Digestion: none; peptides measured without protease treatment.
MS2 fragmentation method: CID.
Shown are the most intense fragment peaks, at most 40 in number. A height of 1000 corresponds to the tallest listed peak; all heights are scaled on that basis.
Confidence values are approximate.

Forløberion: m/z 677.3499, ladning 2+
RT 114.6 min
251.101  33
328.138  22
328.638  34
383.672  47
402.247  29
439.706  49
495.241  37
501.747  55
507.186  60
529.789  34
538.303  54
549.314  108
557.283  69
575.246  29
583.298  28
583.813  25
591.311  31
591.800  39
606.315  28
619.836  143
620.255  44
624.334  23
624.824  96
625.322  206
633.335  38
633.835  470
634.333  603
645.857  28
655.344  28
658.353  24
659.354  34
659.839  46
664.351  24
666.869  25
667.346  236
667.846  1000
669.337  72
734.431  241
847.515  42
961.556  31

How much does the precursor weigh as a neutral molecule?
Using (m/z − 1.00728) × 2, the mass is 1352.685 Da.

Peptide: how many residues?
The peptide is 11 residues long.

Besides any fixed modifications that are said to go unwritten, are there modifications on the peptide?
No, none to report.

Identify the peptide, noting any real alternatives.
DYNNIGKFLNR
Estimated probability: 0.99

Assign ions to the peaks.
734.431 -> y6, 619.836 -> y10(2+), 549.314 -> y4, 507.186 -> b4, 538.303 -> y9(2+), 847.515 -> y7, 529.789 -> y9-17(2+), 251.101 -> a2, 961.556 -> y8, 402.247 -> y3

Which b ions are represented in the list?
b4.